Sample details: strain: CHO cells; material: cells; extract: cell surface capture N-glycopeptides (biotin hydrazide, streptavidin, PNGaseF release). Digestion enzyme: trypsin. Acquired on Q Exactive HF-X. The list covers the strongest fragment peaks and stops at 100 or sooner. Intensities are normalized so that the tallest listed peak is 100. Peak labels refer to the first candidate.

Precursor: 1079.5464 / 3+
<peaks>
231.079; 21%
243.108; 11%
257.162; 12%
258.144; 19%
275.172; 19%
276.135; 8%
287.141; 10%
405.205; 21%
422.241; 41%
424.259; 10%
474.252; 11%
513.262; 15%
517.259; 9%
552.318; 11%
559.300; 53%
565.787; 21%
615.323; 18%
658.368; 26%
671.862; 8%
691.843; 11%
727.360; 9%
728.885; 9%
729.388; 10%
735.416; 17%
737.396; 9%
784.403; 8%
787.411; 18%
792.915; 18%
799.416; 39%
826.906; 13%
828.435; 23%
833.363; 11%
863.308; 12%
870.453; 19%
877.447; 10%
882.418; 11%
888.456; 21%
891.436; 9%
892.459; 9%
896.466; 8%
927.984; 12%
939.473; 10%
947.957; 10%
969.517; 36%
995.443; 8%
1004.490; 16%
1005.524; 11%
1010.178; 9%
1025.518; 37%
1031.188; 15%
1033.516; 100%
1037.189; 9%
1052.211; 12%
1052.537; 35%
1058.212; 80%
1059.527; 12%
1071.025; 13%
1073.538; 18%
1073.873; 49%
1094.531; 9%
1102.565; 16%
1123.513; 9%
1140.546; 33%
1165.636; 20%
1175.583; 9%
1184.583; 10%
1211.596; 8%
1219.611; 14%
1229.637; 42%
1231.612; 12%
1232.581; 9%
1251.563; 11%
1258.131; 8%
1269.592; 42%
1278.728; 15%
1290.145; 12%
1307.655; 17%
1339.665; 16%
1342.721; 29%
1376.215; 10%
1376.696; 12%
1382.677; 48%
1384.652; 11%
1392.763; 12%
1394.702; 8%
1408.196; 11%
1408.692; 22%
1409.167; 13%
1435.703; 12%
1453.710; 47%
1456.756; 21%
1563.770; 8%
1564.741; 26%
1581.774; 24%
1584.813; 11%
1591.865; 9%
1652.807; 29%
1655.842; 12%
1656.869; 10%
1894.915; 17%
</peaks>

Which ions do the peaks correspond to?
  243.108 internal-NQ
  257.162 y2-H2O
  258.144 y2-NH3
  275.172 y2
  276.135 internal-FQ
  422.241 y3
  424.259 internal-PVLN
  474.252 b4
  513.262 y8++
  517.259 b9++
  552.318 internal-PVLNQ
  559.300 y4
  565.787 b10++
  615.323 b11++
  658.368 y5
  671.862 b12++
  691.843 y11++
  727.360 y12++
  728.885 b13++
  729.388 b13++ iso1
  735.416 b7-CH4SO
  784.403 b14-NH3++
  787.411 y6
  792.915 b14++
  799.416 b7
  826.906 y14++
  828.435 b15++
  870.453 b8
  882.418 y15-NH3++
  888.456 y7
  892.459 b16++
  927.984 b17++
  947.957 y16++
  969.517 b9-CH4SO
  1004.490 y17++
  1005.524 a9
  1025.518 y8
  1033.516 b9
  1058.212 prec-CH4SO+++
  1073.538 prec-H2O+++
  1073.873 prec-NH3+++
  1102.565 y19++
  1123.513 y9-NH3
  1140.546 y9
  1165.636 b11-CH4SO
  1175.583 y20-NH3++
  1219.611 y21++
  1229.637 b11
  1269.592 y10
  1278.728 b12-CH4SO
  1290.145 b23++
  1339.665 b24++
  1342.721 b12
  1382.677 y11
  1392.763 b13-CH4SO
  1408.196 b25++
  1408.692 b25++ iso1
  1435.703 y12-H2O
  1453.710 y12
  1456.756 b13
  1563.770 y13-H2O
  1564.741 y13-NH3
  1581.774 y13
  1584.813 b14
  1591.865 b15-CH4SO
  1652.807 y14
  1894.915 y16

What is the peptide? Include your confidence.
* LGM(ox)RPLDAYPVLNQAQALEN(deam)HTEVHFQK (prob. 99%)